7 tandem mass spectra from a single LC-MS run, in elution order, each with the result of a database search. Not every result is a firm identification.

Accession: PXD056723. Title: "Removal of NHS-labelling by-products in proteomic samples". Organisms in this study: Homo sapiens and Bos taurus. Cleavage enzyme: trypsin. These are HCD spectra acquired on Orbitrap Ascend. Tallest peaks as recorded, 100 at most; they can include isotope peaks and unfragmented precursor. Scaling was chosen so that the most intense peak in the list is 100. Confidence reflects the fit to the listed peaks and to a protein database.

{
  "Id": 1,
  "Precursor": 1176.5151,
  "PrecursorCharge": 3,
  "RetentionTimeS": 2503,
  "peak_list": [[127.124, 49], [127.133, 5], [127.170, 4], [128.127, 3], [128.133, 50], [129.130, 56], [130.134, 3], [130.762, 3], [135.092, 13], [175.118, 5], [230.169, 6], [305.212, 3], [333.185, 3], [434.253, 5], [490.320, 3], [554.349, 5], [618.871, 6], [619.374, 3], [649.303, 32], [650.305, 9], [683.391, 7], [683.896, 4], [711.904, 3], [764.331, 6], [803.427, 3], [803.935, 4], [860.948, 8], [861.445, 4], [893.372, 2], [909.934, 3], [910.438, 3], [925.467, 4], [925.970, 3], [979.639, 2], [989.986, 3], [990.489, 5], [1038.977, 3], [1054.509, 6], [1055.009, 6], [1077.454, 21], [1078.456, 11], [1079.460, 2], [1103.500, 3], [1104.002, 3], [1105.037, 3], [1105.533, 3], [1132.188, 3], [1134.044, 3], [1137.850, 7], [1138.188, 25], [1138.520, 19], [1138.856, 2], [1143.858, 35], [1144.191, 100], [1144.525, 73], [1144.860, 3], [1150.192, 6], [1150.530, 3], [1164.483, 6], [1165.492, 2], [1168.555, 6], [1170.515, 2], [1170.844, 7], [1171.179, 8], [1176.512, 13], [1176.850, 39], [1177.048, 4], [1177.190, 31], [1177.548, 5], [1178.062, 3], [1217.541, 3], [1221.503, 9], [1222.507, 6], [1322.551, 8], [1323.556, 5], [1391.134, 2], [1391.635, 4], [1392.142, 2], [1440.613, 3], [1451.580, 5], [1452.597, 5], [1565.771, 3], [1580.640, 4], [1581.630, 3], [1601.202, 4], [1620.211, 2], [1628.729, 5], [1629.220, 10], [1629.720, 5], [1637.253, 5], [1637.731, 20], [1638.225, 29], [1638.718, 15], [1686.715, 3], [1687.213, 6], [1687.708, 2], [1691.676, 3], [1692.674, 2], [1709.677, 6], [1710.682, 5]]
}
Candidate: (+304.21)-EK(+304.21)LQEEGGGS(+79.97)DEEETGSPSEDGMQSAR
Confidence: 99%
Other possibilities: none found
Fragment ions: 175.118: y1, 333.185: y3, 649.303: y6, 764.331: y7, 893.372: y8, 1077.454: y10, 1164.483: y11, 1221.503: y12, 1322.551: y13, 1451.580: y14, 1580.640: y15, 1709.677: y16, 434.253: b1, 979.639: b3, 490.320: b3++, 554.349: b4++, 618.871: b5++, 683.391: b6++, 711.904: b7++, 909.934: b11++, 1038.977: b13++, 1103.500: b14++, 1691.676: y16-H2O, 803.427: b10-H3PO4++, 860.948: b11-H3PO4++, 925.467: b12-H3PO4++, 989.986: b13-H3PO4++, 1054.509: b14-H3PO4++, 1105.037: b15-H3PO4++, 1391.134: b21-H3PO4++, 1143.858: precursor-H3PO4+++, 1170.515: precursor-H2O+++, 1170.844: precursor-NH3+++, 1176.512: precursor+++, 305.212: whole tag, 127.124: reporter, 127.133: reporter, 128.127: reporter, 128.133: reporter, 129.130: reporter, 130.134: reporter, 619.374: b5++ iso1, 650.305: y6 iso1, 683.896: b6++ iso1, 803.935: b10-H3PO4++ iso1, 861.445: b11-H3PO4++ iso1, 910.438: b11++ iso1, 925.970: b12-H3PO4++ iso1, 990.489: b13-H3PO4++ iso1, 1055.009: b14-H3PO4++ iso1, 1078.456: y10 iso1, 1079.460: y10 iso2, 1104.002: b14++ iso1, 1105.533: b15-H3PO4++ iso1, 1144.191: precursor-H3PO4+++ iso1, 1144.525: precursor-H3PO4+++ iso2, 1144.860: precursor-H3PO4+++ iso3, 1165.492: y11 iso1, 1171.179: precursor-NH3+++ iso1, 1176.850: precursor+++ iso1, 1177.190: precursor+++ iso2, 1222.507: y12 iso1, 1323.556: y13 iso1, 1391.635: b21-H3PO4++ iso1, 1392.142: b21-H3PO4++ iso2, 1581.630: y15 iso1, 1692.674: y16-H2O iso1, 1710.682: y16 iso1

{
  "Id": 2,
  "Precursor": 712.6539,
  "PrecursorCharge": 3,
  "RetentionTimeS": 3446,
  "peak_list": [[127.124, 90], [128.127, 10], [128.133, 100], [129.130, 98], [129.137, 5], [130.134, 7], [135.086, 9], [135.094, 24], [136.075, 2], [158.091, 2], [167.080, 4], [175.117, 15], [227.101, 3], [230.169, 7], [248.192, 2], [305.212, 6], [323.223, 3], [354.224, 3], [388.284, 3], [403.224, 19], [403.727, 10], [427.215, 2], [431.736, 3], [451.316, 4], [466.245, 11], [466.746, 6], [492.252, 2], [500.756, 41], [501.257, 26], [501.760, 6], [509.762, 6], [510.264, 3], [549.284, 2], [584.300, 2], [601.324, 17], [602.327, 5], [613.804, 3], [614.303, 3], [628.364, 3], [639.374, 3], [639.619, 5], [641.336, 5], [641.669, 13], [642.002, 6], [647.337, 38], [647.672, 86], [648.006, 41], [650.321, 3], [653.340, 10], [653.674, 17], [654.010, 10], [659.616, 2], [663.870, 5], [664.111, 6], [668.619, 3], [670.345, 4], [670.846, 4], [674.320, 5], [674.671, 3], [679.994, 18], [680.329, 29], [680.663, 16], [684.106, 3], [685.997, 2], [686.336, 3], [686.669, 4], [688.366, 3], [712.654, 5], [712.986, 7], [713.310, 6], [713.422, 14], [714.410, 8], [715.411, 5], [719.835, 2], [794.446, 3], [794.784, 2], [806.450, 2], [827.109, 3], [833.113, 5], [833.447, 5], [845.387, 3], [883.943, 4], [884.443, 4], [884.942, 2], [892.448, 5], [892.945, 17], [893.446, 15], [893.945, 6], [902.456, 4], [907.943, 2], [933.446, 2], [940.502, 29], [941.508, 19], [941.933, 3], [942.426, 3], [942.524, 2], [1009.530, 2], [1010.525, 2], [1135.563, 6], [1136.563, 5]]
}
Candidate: (+304.21)-RATGDGS(+79.97)S(+79.97)PELPSLER
Confidence: 90%
Other possibilities: none found
Fragment ions: 175.117: y1, 601.324: y5, 714.410: y6, 940.502: y8, 403.224: b5++, 431.736: b6++, 158.091: y1-NH3, 584.300: y5-NH3, 1009.530: y9-H3PO4, 466.245: b7-H3PO4++, 679.994: precursor-H3PO4+++, 712.654: precursor+++, 427.215: internal-ELPS, 305.212: whole tag, 127.124: reporter, 128.127: reporter, 128.133: reporter, 129.130: reporter, 129.137: reporter, 130.134: reporter, 403.727: b5++ iso1, 466.746: b7-H3PO4++ iso1, 602.327: y5 iso1, 680.329: precursor-H3PO4+++ iso1, 680.663: precursor-H3PO4+++ iso2, 712.986: precursor+++ iso1, 715.411: y6 iso1, 941.508: y8 iso1, 1010.525: y9-H3PO4 iso1

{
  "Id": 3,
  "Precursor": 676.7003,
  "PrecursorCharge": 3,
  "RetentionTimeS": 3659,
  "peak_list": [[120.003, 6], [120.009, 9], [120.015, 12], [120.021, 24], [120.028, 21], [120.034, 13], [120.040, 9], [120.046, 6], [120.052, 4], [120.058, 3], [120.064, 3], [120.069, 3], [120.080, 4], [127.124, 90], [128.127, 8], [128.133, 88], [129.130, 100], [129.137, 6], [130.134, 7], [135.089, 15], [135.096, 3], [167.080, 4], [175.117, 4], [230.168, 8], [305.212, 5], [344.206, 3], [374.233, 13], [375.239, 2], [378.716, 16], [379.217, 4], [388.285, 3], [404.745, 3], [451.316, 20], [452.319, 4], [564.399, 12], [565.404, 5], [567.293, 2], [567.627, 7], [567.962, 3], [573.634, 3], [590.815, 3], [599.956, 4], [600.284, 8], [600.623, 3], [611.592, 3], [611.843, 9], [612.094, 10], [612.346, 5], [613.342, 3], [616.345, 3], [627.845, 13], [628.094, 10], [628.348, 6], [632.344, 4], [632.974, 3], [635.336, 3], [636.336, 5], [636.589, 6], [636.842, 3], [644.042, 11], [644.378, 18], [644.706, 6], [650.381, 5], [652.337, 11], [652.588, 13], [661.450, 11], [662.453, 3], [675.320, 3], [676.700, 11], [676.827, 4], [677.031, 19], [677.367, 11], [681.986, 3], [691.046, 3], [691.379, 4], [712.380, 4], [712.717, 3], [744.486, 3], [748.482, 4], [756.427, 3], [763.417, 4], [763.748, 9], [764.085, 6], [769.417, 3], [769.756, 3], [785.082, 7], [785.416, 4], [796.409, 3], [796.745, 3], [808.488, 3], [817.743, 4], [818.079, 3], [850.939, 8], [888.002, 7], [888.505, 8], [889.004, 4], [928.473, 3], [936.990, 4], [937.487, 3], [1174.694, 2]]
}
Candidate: (+304.21)-RPES(+79.97)PSEISPIK(+304.21)
Confidence: 99%
Other possibilities: none found
Fragment ions: 451.316: y1, 564.399: y2, 661.450: y3, 748.482: y4, 1174.694: y8, 344.206: b3++, 756.427: b4-H3PO4, 378.716: b4-H3PO4++, 635.336: b9-H3PO4++, 644.042: precursor-H3PO4+++, 676.700: precursor+++, 305.212: whole tag, 127.124: reporter, 128.127: reporter, 128.133: reporter, 129.130: reporter, 129.137: reporter, 130.134: reporter, 379.217: b4-H3PO4++ iso1, 452.319: y1 iso1, 565.404: y2 iso1, 644.378: precursor-H3PO4+++ iso1, 662.453: y3 iso1, 677.031: precursor+++ iso1, 677.367: precursor+++ iso2

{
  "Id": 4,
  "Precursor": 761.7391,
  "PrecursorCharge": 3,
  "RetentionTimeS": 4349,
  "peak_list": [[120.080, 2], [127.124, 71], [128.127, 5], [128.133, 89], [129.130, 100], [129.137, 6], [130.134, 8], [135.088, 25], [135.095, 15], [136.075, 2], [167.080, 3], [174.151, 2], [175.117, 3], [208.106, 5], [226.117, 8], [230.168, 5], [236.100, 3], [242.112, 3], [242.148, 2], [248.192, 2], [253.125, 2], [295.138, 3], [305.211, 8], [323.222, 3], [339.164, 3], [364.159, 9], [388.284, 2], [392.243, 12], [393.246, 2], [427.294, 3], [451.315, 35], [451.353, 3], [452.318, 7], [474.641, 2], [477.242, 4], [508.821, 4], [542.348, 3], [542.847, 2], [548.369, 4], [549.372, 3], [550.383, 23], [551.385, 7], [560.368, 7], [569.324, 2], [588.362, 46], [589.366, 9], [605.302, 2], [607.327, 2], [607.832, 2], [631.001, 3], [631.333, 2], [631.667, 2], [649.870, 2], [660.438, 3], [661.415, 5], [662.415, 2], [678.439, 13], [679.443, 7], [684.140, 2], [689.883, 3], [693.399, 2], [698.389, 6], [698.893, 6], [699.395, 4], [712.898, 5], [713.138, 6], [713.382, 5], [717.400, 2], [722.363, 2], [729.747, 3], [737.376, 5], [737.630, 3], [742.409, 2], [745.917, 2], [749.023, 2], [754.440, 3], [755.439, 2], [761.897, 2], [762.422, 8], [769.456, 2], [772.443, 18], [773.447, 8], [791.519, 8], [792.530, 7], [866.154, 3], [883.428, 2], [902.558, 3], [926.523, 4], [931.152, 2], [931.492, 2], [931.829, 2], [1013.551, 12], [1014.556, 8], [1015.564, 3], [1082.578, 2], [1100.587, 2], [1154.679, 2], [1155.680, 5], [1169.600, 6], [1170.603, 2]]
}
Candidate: (+304.21)-SPVPSPGSSS(+79.97)PQLQVK(+304.21)
Confidence: 85%
Other possibilities: (+304.21)-SPVPSPGSS(+79.97)SPQLQVK(+304.21) (10%)
Fragment ions for the leading candidate: 451.315: y1, 550.383: y2, 678.439: y3, 791.519: y4, 508.821: y6++, 392.243: b1, 588.362: b3, 772.443: b5, 926.523: b7, 1013.551: b8, 1100.587: b9, 661.415: y3-NH3, 902.558: y5-NH3, 754.440: b5-H2O, 1082.578: b9-H2O, 1169.600: b10-H3PO4, 560.368: a3, 226.117: internal-PQ, 242.112: internal-SPG, 242.148: internal-QL, 339.164: internal-PSPG, 305.211: whole tag, 127.124: reporter, 128.127: reporter, 128.133: reporter, 129.130: reporter, 129.137: reporter, 130.134: reporter, 393.246: b1 iso1, 452.318: y1 iso1, 551.385: y2 iso1, 589.366: b3 iso1, 662.415: y3-NH3 iso1, 679.443: y3 iso1, 755.439: b5-H2O iso1, 773.447: b5 iso1, 792.530: y4 iso1, 1014.556: b8 iso1, 1015.564: b8 iso2, 1170.603: b10-H3PO4 iso1

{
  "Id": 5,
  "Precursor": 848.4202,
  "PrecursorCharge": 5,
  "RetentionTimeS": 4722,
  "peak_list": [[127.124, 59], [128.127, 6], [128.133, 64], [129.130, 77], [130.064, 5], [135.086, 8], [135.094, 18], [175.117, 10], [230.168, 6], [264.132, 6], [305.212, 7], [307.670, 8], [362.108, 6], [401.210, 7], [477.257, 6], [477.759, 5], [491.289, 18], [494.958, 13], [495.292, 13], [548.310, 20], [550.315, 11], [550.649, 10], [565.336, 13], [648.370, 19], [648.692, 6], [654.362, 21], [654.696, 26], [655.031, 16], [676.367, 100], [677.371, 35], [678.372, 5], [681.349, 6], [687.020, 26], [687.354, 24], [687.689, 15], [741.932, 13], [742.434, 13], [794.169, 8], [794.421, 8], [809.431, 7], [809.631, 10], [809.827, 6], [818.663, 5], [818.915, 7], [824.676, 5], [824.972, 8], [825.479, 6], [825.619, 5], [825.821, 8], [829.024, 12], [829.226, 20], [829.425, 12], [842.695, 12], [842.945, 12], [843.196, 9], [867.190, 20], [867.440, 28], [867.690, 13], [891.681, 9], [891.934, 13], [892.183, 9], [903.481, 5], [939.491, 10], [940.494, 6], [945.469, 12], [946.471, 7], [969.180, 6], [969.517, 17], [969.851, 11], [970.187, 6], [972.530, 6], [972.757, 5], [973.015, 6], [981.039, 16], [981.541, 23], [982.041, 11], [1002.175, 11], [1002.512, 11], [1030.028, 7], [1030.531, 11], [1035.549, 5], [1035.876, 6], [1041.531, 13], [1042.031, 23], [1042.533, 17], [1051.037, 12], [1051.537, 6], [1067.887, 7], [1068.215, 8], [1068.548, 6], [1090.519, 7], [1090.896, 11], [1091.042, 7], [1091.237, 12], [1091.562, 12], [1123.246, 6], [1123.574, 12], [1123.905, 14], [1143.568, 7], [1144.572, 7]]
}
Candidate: (+304.21)-WGQPPSPT(+79.97)PVPRPPDADPNTPS(+79.97)PK(+304.21)PLEGRPER
Confidence: 60%
Other possibilities: (+304.21)-WGQPPS(+79.97)PTPVPRPPDADPNTPS(+79.97)PK(+304.21)PLEGRPER (25%)
Fragment ions for the leading candidate: 175.117: y1, 401.210: y3, 307.670: y5++, 477.257: y8++, 741.932: y10++, 494.958: y10+++, 1030.028: y15++, 687.020: y15+++, 491.289: b1, 548.310: b2, 676.367: b3, 1090.519: b17++, 824.972: y12-H3PO4++, 981.039: y15-H3PO4++, 939.491: b6-H2O, 1041.531: b17-H3PO4++, 648.370: a3, 362.108: internal-PS(+79.97)P, 305.212: whole tag, 127.124: reporter, 128.127: reporter, 128.133: reporter, 129.130: reporter, 477.759: y8++ iso1, 495.292: y10+++ iso1, 677.371: b3 iso1, 678.372: b3 iso2, 687.354: y15+++ iso1, 687.689: y15+++ iso2, 742.434: y10++ iso1, 825.479: y12-H3PO4++ iso1, 940.494: b6-H2O iso1, 981.541: y15-H3PO4++ iso1, 982.041: y15-H3PO4++ iso2, 1030.531: y15++ iso1, 1042.031: b17-H3PO4++ iso1, 1042.533: b17-H3PO4++ iso2

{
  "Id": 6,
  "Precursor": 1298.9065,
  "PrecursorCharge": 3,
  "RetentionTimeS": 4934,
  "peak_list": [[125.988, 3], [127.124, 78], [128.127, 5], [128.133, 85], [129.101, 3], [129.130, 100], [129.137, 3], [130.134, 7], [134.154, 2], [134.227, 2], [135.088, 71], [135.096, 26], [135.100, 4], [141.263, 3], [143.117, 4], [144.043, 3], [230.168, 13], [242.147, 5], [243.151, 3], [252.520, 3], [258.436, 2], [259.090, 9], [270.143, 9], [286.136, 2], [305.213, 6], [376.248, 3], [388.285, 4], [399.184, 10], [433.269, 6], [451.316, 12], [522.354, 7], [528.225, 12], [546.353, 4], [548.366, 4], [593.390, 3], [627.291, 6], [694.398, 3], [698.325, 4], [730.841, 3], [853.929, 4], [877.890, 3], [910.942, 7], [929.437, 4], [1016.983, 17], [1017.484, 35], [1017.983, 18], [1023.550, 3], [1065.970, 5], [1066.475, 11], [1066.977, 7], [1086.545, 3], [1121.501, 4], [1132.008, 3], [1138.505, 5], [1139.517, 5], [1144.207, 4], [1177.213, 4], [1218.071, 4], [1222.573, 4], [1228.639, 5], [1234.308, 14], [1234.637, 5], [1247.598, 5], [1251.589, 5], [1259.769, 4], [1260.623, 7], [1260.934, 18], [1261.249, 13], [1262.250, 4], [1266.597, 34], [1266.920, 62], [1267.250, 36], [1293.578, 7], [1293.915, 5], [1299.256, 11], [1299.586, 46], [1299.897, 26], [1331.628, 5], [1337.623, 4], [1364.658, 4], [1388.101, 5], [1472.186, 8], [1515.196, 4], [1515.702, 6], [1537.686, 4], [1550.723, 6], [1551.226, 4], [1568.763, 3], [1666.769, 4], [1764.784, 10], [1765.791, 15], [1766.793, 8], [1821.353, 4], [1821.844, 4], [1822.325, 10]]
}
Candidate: (+42.01)-AGVEEVAASGSHLNGDLDPDDREEGAAS(+79.97)TAEEAAK(+304.21)
Confidence: 85%
Other possibilities: none found
Fragment ions: 451.316: y1, 522.354: y2, 593.390: y3, 1023.550: y7, 1065.970: y17++, 270.143: b3, 399.184: b4, 528.225: b5, 627.291: b6, 698.325: b7, 1764.784: b18, 910.942: y15-H3PO4++, 1016.983: y17-H3PO4++, 242.147: a3, 286.136: internal-GVE, 305.213: whole tag, 127.124: reporter, 128.127: reporter, 128.133: reporter, 129.130: reporter, 129.137: reporter, 130.134: reporter, 134.154: reporter, 1017.484: y17-H3PO4++ iso1, 1017.983: y17-H3PO4++ iso2, 1066.475: y17++ iso1, 1066.977: y17++ iso2, 1765.791: b18 iso1, 1766.793: b18 iso2

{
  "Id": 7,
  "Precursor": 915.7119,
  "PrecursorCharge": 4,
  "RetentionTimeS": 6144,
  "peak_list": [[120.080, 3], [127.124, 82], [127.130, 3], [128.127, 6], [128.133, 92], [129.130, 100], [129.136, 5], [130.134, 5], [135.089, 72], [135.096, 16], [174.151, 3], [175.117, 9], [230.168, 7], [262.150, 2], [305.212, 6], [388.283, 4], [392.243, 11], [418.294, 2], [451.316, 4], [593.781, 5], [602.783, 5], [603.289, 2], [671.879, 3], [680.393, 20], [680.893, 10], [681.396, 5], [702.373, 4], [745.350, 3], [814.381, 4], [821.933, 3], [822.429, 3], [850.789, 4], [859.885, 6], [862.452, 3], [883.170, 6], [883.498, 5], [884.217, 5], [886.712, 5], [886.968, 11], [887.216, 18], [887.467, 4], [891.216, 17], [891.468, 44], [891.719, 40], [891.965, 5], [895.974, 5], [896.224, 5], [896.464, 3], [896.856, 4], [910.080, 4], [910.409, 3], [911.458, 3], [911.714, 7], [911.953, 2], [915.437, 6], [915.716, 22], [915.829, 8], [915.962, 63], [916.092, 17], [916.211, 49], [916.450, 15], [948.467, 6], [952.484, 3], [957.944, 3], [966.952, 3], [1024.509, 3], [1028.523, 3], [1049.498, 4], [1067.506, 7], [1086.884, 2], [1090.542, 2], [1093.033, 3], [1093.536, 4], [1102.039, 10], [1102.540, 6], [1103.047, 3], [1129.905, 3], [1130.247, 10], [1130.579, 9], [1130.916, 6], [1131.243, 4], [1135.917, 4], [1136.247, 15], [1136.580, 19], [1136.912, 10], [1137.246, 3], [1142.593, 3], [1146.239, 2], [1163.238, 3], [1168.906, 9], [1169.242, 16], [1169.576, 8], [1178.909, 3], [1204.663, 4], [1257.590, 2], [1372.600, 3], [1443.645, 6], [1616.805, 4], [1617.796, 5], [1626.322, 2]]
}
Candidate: (+304.21)-SPWASDFK(+304.21)DFQESS(+79.97)PQK(+304.21)GLEVER
Confidence: 70%
Other possibilities: (+304.21)-SPWASDFK(+304.21)DFQES(+79.97)SPQK(+304.21)GLEVER (20%)
Fragment ions for the leading candidate: 175.117: y1, 702.373: y6, 680.393: y9++, 392.243: b1, 948.467: b6, 821.933: b9++, 671.879: y9-NH3++, 1102.039: b14-H3PO4++, 891.216: precursor-H3PO4++++, 911.458: precursor-NH3++++, 915.716: precursor++++, 120.080: Imm-F, 305.212: whole tag, 127.124: reporter, 127.130: reporter, 128.127: reporter, 128.133: reporter, 129.130: reporter, 129.136: reporter, 130.134: reporter, 680.893: y9++ iso1, 681.396: y9++ iso2, 822.429: b9++ iso1, 891.468: precursor-H3PO4++++ iso1, 891.719: precursor-H3PO4++++ iso2, 891.965: precursor-H3PO4++++ iso3, 911.714: precursor-NH3++++ iso1, 915.962: precursor++++ iso1, 916.211: precursor++++ iso2, 1102.540: b14-H3PO4++ iso1, 1103.047: b14-H3PO4++ iso2